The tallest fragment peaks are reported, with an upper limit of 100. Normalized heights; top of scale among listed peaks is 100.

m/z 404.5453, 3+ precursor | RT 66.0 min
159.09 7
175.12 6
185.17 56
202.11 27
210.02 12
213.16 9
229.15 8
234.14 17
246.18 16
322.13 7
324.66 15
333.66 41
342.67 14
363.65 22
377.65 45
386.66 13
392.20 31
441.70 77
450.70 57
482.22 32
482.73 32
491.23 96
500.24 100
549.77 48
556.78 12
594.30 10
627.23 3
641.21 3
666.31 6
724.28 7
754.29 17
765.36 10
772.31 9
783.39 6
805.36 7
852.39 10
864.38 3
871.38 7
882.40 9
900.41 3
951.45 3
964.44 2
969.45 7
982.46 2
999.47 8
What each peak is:
y2	246.18
y7	783.39
y7++	392.20
y9	999.47
y9++	500.24
y10++	549.77
b2	213.16
b7	754.29
y2-NH3	229.15
y9-H2O++	491.23
a2	185.17
Shortlist:
1) LVSESAELVKV, carrying a calcium ion in place of two protons (+37.947 Da) at an undetermined site - 0.90

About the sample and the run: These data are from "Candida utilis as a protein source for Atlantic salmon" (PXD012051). organism=Salmo salar. Plasma diluted to 40 µg protein, in-solution trypsin digestion, ZipTip C18 cleanup; nanoLC on 50 cm Acclaim PepMap C18 coupled to Q Exactive, DDA top-10 HCD, label-free MS1 quantification with MaxQuant. Recorded for this sample: material: blood plasma. Digest: trypsin. Mass spectrometer: Q Exactive.